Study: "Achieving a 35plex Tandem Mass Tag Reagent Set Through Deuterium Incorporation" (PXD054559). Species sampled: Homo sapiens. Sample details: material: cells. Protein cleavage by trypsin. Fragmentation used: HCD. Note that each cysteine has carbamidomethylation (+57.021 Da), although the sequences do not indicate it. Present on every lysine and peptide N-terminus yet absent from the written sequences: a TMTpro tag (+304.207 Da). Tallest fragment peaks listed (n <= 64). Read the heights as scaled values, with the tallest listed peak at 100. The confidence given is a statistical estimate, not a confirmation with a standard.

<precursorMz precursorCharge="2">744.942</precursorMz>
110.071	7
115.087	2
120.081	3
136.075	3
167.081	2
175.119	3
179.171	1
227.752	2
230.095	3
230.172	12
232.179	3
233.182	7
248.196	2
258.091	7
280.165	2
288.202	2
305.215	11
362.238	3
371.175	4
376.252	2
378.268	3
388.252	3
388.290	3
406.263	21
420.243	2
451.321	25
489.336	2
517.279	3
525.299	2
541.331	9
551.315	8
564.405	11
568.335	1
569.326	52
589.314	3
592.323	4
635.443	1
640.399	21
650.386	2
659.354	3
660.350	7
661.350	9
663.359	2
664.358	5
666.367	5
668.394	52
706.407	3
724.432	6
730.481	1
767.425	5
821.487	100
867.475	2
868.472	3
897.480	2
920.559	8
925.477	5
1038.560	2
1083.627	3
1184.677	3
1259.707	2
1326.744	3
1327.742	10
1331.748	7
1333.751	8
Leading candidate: TYVPCLK
Conf.: 99%
Modified residues: only the fixed ones
Molecular formula: C56[13C]14H115N11[15N]4O17S
Calculated monoisotopic mass: 1487.8667 Da
Cleavages seen: 6 of 6
Assignments: 136.075 (imm(Y)), 230.095 (internal PC-CO), 258.091 (internal PC), 305.215 (intact tag), 371.175 (internal PCL), 378.268 (a1), 406.263 (b1), 451.321 (y1), 541.331 (a2), 551.315 (b2-H2O), 564.405 (y2), 569.326 (b2), 640.399 (a3), 650.386 (b3-H2O), 668.394 (b3), 724.432 (y3), 821.487 (y4), 897.480 (a5), 920.559 (y5), 925.477 (b5), 1038.560 (b6), 1083.627 (y6)